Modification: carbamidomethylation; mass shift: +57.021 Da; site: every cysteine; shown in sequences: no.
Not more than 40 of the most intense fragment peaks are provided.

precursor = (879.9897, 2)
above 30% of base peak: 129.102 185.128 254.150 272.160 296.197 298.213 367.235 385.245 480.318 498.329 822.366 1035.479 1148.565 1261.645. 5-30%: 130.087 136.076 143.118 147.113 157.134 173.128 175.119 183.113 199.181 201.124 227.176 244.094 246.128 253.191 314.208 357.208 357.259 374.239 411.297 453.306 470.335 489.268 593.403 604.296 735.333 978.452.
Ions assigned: 147.113 -> y1 +K | 374.239 -> y3 +QV | 489.268 -> y4 +D | 604.296 -> y5 +D | 735.333 -> y6 +M | 822.366 -> y7 +S | 978.452 -> y9 +GV | 1035.479 -> y10 +G | 1148.565 -> y11 +I | 1261.645 -> y12 +L | 201.124 -> b2 +LS | 314.208 -> b3 +L | 385.245 -> b4 +A | 498.329 -> b5 +L | 129.102 -> y1-H2O | 130.087 -> y1-NH3 | 183.113 -> b2-H2O | 296.197 -> b3-H2O | 367.235 -> b4-H2O | 480.318 -> b5-H2O | 593.403 -> b6-H2O | 173.128 -> a2 | 470.335 -> a5 | 157.134 -> internal-LA-CO | 185.128 -> internal-LA | 199.181 -> internal-LL-CO | 227.176 -> internal-LL | 244.094 -> internal-DQ | 254.150 -> internal-SLA-H2O | 272.160 -> internal-SLA | 298.213 -> internal-LAL | 411.297 -> internal-LALL
Interpretation: LSLALLIGGVSMDDQVK
Confidence: very strong
Chemical formula: C77H135N19O25S; Calculated monoisotopic mass: 1757.9597 Da; Mass error: +2.9 ppm; Matched intensity: 89%; Bond coverage: 13 of 16; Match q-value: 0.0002; Protein: DEAD-box ATP-dependent RNA helicase RhpA (HYPDE_35323, N0BE01); Precursor neutral mass: 1757.965 Da; Stretches of unproven order: L1-S2, G9-V10, Q15-V16

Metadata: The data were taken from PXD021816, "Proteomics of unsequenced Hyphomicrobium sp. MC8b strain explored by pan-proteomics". Material from Hyphomicrobium sp. MC8b was analysed. Cell pellets lysed in LDS buffer with bead beating; short SDS-PAGE, single gel band in-gel trypsin digestion; nanoLC C18 90-min gradient on Q Exactive HF, Top20 data-dependent HCD, label-free quantification. The sample: strain: MC8b; material: cells; medium: mineral minimal medium; time: exponential phase; genome: PRJEB40967. The proteins had been digested by trypsin. MS instrument: Q Exactive HF.